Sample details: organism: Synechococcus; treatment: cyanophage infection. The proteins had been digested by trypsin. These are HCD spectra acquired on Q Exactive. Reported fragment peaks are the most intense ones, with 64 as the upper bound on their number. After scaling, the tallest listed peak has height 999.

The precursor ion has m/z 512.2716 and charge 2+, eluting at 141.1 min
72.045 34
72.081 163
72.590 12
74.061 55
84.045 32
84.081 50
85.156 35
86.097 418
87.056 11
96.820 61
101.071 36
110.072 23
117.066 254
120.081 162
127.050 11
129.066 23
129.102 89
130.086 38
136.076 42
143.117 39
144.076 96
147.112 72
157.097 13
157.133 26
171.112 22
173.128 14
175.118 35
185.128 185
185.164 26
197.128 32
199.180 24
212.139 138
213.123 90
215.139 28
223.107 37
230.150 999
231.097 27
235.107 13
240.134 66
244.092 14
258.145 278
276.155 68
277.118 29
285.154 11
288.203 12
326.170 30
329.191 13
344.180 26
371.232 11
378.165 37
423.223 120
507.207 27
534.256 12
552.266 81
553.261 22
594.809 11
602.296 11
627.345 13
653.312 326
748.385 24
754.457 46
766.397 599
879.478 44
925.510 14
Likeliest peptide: [Carbamidomethyl]-SLITEFEK
Estimated probability: 85%
Modifications: carbamidomethylation on the N-terminus
Calculated mass: 1022.5284 Da
Error: +0.2 ppm
Intensity explained: 75%
Cleavages seen: 7 of 7
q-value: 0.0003
Measured neutral mass: 1022.529 Da
Stretches of unproven order: none
Fragment ions: 74.061 = T immonium; 84.045 = E-18 immonium; 84.081 = K-17 immonium; 86.097 = L/I immonium; 117.066 = a1; 120.081 = F immonium; 129.102 = y1-18; 130.086 = y1-17; 147.112 = y1; 197.128 = IT-18 internal; 215.139 = IT internal; 230.150 = a2; 231.097 = TE internal; 240.134 = b2-18; 258.145 = b2; 276.155 = y2; 277.118 = EF internal; 326.170 = ITE-18 internal; 344.180 = ITE internal; 371.232 = b3; 378.165 = TEF internal; 423.223 = y3; 507.207 = TEFE internal; 534.256 = y4-18; 552.266 = y4; 653.312 = y5; 748.385 = b6; 766.397 = y6; 879.478 = y7